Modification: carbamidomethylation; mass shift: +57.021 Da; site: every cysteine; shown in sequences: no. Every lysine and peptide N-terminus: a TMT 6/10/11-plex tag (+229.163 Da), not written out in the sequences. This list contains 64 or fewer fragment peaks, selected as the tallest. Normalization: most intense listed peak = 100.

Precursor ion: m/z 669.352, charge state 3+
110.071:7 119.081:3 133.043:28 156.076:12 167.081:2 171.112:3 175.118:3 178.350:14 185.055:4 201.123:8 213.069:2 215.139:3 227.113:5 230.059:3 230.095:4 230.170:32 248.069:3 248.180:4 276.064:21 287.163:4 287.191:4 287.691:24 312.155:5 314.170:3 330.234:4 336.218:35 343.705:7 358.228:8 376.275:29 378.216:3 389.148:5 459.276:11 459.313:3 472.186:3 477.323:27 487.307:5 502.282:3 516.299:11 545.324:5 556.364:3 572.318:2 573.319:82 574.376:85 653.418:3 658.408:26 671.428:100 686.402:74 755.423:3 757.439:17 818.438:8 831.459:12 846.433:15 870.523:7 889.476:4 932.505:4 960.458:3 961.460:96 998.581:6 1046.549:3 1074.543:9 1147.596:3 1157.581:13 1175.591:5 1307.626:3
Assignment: GATGGLCDLTCPPTK - 99%
Chemical formula: C79[13C]8H146N20[15N]2O27S2; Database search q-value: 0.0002; Protein match: Mucin-5B (MUC5B, Q9HC84); Order taken from the database: none
Assigned peaks:
110.071 7 unassigned
119.081 3 unassigned
133.043 28 imm(C(cam))
156.076 12 unassigned
167.081 2 unassigned
171.112 3 int(GL)
175.118 3 unassigned
178.350 14 unassigned
185.055 4 unassigned
201.123 8 unassigned
213.069 2 unassigned
215.139 3 int(LT)
227.113 5 unassigned
230.059 3 unassigned
230.095 4 unassigned
230.170 32 whole tag
248.069 3 int(CD-28)
248.180 4 unassigned
276.064 21 int(CD)
287.163 4 unassigned
287.191 4 b_1
287.691 24 y_3(2+)
312.155 5 unassigned
314.170 3 unassigned
330.234 4 a_2
336.218 35 y_4(2+)
343.705 7 unassigned
358.228 8 b_2
376.275 29 y_1
378.216 3 unassigned
389.148 5 int(LCD)
459.276 11 b_3
459.313 3 y_2-18
472.186 3 unassigned
477.323 27 y_2
487.307 5 unassigned
502.282 3 unassigned
516.299 11 b_4
545.324 5 a_5
556.364 3 y_3-18
572.318 2 unassigned
573.319 82 b_5
574.376 85 y_3
653.418 3 y_4-18
658.408 26 a_6
671.428 100 y_4
686.402 74 b_6
755.423 3 unassigned
757.439 17 unassigned
818.438 8 a_7
831.459 12 y_5
846.433 15 b_7
870.523 7 unassigned
889.476 4 unassigned
932.505 4 y_6
960.458 3 unassigned
961.460 96 b_8
998.581 6 unassigned
1046.549 3 a_9
1074.543 9 b_9
1147.596 3 a_10
1157.581 13 b_10-18
1175.591 5 b_10
1307.626 3 unassigned

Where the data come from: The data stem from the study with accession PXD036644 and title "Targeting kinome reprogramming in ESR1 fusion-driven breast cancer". The study covers Homo sapiens and Mus musculus. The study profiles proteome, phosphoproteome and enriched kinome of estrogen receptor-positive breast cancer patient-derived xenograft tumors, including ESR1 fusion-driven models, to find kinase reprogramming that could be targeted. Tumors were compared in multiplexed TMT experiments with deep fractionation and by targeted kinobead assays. Experimental condition: material: patient-derived xenograft tumor; clinical group: ER-positive breast cancer; fraction: 04. Enzyme used for proteolysis: trypsin. Mass spectrometer LTQ Orbitrap, fragmentation HCD.